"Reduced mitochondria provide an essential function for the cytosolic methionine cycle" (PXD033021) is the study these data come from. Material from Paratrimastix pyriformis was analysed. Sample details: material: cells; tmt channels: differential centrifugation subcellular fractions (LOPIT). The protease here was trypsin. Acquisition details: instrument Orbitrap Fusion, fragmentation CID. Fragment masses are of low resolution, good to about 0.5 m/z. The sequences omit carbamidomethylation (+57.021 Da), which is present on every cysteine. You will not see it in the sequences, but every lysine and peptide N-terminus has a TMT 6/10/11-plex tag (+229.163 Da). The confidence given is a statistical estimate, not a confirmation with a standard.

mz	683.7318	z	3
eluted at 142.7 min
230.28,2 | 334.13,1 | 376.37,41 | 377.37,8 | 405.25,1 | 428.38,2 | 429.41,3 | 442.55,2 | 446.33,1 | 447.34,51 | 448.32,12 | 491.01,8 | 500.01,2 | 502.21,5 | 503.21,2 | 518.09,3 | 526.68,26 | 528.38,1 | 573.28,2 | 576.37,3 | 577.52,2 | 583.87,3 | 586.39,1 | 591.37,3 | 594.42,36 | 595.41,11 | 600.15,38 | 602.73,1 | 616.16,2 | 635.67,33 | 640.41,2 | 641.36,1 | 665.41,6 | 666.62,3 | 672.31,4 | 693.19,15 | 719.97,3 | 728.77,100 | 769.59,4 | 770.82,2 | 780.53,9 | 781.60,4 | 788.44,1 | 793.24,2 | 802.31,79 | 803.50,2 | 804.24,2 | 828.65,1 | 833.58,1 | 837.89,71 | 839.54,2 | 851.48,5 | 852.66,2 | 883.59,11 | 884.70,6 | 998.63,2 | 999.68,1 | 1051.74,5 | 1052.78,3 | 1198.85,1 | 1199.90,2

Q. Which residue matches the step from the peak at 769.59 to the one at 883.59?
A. With a residue mass of 114.04, asparagine (N) matches the gap of 114.00.

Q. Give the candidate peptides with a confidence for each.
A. VVVLENPAFADAFAK (confidence 99%)

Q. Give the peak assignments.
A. 376.37 [y1], 377.37 [y1 isotope], 429.41 [y2-H2O], 447.34 [y2], 448.32 [y2 isotope], 491.01 [b7^2+ or y7-H2O^2+], 526.68 [b8^2+ or y8-H2O^2+], 576.37 [y3-H2O], 583.87 [y9^2+], 594.42 [y3], 595.41 [y3 isotope], 600.15 [b9^2+], 635.67 [b10^2+], 665.41 [y4], 693.19 [b11^2+], 728.77 [b12^2+], 769.59 [b5], 780.53 [y5], 781.60 [y5 isotope], 802.31 [b13^2+], 837.89 [b14^2+], 851.48 [y6], 852.66 [y6 isotope], 883.59 [b6], 884.70 [b6 isotope], 998.63 [y7], 999.68 [y7 isotope], 1051.74 [b8], 1052.78 [b8 isotope]

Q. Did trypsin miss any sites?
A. No site was missed.

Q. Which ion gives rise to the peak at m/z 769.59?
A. Ion b5 is the peak at m/z 769.59: the first 5 residues (VVVLE), charge 1+.